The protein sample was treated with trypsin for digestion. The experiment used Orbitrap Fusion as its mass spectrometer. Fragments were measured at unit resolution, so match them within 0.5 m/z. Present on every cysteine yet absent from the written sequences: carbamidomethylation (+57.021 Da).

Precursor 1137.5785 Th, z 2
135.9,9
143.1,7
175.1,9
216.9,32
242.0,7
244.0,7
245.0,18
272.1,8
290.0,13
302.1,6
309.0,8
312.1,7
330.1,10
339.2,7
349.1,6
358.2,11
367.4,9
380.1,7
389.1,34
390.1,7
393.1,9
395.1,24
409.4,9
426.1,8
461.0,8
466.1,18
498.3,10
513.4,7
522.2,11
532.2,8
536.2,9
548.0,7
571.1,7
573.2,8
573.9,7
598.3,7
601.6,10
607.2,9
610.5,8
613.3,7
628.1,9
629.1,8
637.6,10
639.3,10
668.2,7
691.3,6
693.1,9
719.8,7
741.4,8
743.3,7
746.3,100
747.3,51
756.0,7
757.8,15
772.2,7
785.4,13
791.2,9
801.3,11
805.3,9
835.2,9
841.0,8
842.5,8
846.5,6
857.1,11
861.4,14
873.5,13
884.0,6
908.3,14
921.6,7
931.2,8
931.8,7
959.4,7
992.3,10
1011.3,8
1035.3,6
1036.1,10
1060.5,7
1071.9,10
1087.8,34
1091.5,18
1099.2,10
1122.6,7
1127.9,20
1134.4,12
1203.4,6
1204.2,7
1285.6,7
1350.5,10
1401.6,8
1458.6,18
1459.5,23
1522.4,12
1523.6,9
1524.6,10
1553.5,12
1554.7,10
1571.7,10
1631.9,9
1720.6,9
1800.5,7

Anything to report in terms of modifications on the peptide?
Yes. Present: cyclisation to pyroglutamate on the N-terminus and oxidation on M10.

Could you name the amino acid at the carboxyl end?
Arginine, R.

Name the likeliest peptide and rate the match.
(-17.03)-QLGIPFIGDM(+15.99)LTQDPLFVDR
How sure: 99%

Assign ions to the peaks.
746.3  y6
747.3  y6 isotope
389.1  y3
395.1  b4
861.4  y7
290.0  y2
1350.5  y11
639.3  b6
175.1  y1
536.2  y4
272.1  y2-H2O
1285.6  b12
390.1  y3 isotope
1203.4  y10

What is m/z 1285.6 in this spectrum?
For m/z 1285.6, the assignment is b12: the first 12 residues (QLGIPFIGDMLT), charge 1+.